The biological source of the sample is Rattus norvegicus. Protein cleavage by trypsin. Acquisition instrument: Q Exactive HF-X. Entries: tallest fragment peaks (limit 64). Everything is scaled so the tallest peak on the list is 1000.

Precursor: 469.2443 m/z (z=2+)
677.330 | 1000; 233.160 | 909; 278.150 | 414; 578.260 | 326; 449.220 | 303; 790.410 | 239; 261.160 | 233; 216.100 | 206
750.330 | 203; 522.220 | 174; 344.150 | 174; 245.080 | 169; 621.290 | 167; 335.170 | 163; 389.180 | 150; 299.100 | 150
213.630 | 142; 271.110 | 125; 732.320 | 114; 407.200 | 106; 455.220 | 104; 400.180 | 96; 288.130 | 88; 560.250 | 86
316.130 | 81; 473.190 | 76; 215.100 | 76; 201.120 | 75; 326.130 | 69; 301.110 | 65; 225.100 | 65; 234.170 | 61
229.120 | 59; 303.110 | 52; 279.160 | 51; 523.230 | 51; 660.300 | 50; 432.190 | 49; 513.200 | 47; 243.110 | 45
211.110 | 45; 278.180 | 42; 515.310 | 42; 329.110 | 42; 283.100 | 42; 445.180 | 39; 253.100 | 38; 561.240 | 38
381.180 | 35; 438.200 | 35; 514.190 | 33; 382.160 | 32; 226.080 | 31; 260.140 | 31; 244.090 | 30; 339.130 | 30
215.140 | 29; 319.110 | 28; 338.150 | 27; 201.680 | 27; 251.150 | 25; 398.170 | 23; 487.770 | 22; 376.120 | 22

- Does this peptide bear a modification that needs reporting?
  No.

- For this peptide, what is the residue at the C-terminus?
  K, that is, lysine.

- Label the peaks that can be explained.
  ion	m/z
b2	261.16
y2	278.15
internal NGM	303.11
y3	335.17
internal VENG	400.18
y4-NH3	432.19
y4	449.22
y5-H2O	560.25
y5-NH3	561.24
y5	578.26
y6-NH3	660.30
y6	677.33
y7	790.41

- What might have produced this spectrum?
  FLVENGMK, probability 99%

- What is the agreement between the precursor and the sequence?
  The calculated m/z is 469.2442, so the error is +0.2 ppm.

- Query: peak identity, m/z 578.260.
  m/z 578.260 is identified as y5, representing the last 5 residues (ENGMK), charge 1+.